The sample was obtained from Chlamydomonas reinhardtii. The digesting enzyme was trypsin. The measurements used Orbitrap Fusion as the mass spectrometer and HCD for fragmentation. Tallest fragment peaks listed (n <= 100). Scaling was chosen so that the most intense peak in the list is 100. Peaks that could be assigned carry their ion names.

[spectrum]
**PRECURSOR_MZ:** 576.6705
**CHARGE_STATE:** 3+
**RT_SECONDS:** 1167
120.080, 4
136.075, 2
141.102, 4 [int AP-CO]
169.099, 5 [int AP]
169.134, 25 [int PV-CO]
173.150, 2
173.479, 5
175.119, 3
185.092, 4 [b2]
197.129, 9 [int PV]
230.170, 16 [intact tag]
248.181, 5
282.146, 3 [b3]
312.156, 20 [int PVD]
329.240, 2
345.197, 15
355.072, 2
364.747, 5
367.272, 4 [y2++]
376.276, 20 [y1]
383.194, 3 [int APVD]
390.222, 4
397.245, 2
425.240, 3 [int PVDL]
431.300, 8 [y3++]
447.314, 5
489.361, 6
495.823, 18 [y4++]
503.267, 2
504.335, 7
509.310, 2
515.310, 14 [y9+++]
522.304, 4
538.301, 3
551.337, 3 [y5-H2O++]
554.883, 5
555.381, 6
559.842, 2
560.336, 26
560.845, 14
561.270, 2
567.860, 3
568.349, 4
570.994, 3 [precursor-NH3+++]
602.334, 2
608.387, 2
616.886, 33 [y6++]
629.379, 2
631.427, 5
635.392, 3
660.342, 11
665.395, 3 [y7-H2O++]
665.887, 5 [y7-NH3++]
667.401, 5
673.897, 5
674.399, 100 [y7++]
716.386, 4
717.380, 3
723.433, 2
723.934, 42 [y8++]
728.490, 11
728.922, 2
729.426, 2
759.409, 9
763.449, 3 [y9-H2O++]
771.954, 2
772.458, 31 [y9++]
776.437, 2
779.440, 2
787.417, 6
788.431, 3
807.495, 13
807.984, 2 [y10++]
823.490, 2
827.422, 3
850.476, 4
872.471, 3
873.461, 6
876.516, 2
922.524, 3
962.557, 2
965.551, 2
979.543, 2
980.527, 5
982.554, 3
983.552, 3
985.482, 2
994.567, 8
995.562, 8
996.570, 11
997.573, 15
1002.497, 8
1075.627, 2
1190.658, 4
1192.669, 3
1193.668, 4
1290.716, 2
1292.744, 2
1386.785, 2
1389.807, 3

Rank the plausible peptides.
[Acetyl]-AAPVDLEEQK[TMT6plex]K[TMT6plex]
Chance of being right: 0.99
Competing matches: none found